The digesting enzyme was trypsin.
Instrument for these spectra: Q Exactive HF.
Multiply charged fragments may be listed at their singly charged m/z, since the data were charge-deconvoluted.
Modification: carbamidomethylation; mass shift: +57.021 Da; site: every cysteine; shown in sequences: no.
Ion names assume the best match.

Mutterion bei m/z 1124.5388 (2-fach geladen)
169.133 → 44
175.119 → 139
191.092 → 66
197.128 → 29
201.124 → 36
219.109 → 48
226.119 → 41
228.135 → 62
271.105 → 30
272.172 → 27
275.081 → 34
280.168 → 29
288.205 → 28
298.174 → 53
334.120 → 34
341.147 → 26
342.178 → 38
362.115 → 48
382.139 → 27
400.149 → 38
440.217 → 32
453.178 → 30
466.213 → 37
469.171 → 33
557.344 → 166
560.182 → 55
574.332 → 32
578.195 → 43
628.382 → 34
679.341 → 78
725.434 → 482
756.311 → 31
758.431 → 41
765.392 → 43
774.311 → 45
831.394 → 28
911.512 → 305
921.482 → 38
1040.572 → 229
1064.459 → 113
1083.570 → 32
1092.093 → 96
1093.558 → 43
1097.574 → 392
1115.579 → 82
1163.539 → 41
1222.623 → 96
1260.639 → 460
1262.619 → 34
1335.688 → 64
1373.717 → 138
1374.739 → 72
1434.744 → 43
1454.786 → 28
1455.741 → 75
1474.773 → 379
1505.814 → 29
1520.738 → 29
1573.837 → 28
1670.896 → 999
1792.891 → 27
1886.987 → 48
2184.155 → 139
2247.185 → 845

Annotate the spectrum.
- 175.119: y1
- 288.205: y2
- 557.344: y5
- 628.382: y6
- 725.434: y7
- 911.512: y8
- 1040.572: y9
- 1097.574: y10
- 1260.639: y11
- 1373.717: y12
- 1474.773: y13
- 1573.837: y14
- 1670.896: y15
- 1886.987: y17
- 362.115: b4
- 578.195: b6
- 774.311: b8
- 560.182: b6-H2O
- 756.311: b8-H2O
- 334.120: a4
- 169.133: PV-CO internal
- 197.128: PV internal
- 201.124: VT internal
- 275.081: GGC internal

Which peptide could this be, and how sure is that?
SGGCSEPVTLYGEWPAPATLR (prob. 99%)

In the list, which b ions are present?
b4, b6 and b8.

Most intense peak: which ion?
Ion y15 is the peak at m/z 1670.896: the last 15 residues (PVTLYGEWPAPATLR), charge 1+.